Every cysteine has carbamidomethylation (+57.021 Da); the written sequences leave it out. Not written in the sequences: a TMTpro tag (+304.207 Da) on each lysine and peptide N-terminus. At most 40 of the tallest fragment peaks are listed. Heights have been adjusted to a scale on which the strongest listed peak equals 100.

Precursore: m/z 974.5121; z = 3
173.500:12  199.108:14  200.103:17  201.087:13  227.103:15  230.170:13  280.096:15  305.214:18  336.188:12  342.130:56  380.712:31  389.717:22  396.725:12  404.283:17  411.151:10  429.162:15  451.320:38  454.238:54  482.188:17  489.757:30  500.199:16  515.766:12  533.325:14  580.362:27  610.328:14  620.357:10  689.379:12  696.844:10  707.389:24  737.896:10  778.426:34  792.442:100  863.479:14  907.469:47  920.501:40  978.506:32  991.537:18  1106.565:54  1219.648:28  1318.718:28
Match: VESSAEAQIVPEDSALAGAPDEK (very strong, 99%)
Formula: C113[13C]14H207N27[15N]4O46 | Calculated monoisotopic mass: 2920.5163 Da | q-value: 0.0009 | From protein: Microtubule-associated protein (Map2, A0A8I6GHK9) | Position in protein: 270-292 | Taxon: Rattus norvegicus | Neutral mass: 2920.514 Da
Annotated peaks:
- y1, 451.320
- y2, 580.362
- y4, 792.442
- y4(2+), 396.725
- y5, 863.479
- y6, 920.501
- y7, 991.537
- b1, 404.283
- b2, 533.325
- b3, 620.357
- b4, 707.389
- b5, 778.426
- b6, 907.469
- b7, 978.506
- b8, 1106.565
- b9, 1219.648
- b10, 1318.718
- b4-18, 689.379
- internal PE-28, 199.108
- internal AQ, 200.103
- internal AE, 201.087
- internal PE, 227.103
- internal PED, 342.130
- internal PEDS, 429.162
- internal PEDSA, 500.199
- whole tag, 305.214

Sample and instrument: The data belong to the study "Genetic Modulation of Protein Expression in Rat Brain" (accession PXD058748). Organism(s): Rattus norvegicus. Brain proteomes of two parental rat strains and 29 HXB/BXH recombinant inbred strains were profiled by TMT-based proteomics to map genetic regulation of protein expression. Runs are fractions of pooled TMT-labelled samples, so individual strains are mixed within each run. Experimental condition: material: whole brain. The peptides result from digestion with trypsin. Note that the data were acquired on Orbitrap Fusion with HCD fragmentation.